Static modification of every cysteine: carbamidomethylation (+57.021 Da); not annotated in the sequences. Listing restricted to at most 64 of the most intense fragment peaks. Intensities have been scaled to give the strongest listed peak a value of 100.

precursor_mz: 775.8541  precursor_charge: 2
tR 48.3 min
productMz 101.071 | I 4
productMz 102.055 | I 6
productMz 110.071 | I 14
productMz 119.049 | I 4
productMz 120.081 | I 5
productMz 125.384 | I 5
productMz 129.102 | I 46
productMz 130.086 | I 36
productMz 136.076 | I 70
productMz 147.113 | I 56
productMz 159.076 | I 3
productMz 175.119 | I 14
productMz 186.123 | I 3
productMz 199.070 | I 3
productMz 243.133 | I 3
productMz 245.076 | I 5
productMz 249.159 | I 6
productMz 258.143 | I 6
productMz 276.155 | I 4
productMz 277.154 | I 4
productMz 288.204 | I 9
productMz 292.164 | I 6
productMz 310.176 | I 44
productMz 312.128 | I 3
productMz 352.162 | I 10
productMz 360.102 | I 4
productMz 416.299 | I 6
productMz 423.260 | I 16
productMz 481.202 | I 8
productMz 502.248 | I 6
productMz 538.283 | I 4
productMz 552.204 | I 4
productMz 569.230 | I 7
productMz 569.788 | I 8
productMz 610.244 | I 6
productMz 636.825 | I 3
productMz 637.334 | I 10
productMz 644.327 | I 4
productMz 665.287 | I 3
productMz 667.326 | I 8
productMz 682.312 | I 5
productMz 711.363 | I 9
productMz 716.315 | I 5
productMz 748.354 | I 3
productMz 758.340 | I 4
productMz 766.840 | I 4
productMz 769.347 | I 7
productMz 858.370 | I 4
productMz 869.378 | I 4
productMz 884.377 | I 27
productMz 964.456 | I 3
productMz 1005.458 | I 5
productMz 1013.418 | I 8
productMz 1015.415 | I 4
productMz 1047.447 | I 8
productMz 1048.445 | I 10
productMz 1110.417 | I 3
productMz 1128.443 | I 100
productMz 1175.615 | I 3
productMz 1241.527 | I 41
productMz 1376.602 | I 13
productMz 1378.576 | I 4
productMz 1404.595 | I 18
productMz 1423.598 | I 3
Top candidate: (-17.03)-QEGDRLSDEDLYK
Match confidence: 99%
Next best: nothing close
PTMs: cyclisation to pyroglutamate on the N-terminus
Calculated monoisotopic mass: 1549.6896 Da
Bonds covered: 9 of 12
Protein: Dedicator of cytokinesis protein 7 (DOCK7, Q96N67)
Location: 475-487
Taxon: Homo sapiens
Neutral mass: 1549.694 Da
Fragment assignments:
101.071: imm. Q
102.055: imm. E
129.102: y1-H2O
130.086: y1-NH3
136.076: imm. Y
147.113: y1
245.076: int(DE)
249.159: int(LY-CO)
277.154: int(LY)
292.164: y2-H2O
310.176: y2
360.102: int(DED)
423.260: y3
538.283: y4
552.204: b5-NH3
569.230: b5
569.788: y9(2+)
665.287: b6-NH3
667.326: y5
682.312: b6
766.840: parent-H2O(2+)
769.347: b7
869.378: y7
884.377: b8
964.456: y8-H2O
1013.418: b9
1110.417: b10-H2O
1128.443: b10
1241.527: b11
1376.602: a12
1404.595: b12

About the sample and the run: Sample source (organism): Homo sapiens. Sample conditions: strain: VCaP; material: prostate cancer cell line. Digestion enzyme: trypsin. Mass spectrometer: Q Exactive Plus. Fragmentation method: HCD.